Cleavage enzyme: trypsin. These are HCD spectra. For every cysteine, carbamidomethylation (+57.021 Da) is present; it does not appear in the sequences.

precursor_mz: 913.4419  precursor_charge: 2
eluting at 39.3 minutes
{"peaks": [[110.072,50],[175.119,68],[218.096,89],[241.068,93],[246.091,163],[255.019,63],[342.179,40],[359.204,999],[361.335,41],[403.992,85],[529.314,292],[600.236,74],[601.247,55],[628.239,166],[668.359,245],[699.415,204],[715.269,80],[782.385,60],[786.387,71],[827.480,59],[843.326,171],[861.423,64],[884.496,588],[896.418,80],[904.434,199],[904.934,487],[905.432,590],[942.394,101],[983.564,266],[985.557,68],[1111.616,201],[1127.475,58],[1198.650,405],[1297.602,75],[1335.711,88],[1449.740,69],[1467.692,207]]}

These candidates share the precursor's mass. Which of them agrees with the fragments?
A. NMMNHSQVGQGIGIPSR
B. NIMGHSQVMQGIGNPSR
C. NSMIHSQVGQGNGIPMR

Chosen: A (NMMNHSQVGQGIGIPSR).

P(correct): 99%
Identified fragments: 110.072 imm. H; 175.119 y1; 218.096 a2; 246.091 b2; 342.179 y3-NH3; 359.204 y3; 529.314 y5; 600.236 a5; 628.239 b5; 668.359 y13(2+); 699.415 y7; 715.269 b6; 782.385 y15-NH3(2+); 827.480 y8; 843.326 b7; 884.496 y9; 904.434 precursor-H2O(2+); 904.934 precursor-NH3(2+); 905.432 precursor-NH3(2+) iso1; 942.394 b8; 983.564 y10; 1111.616 y11; 1127.475 b10; 1198.650 y12; 1335.711 y13; 1449.740 y14; 1467.692 b14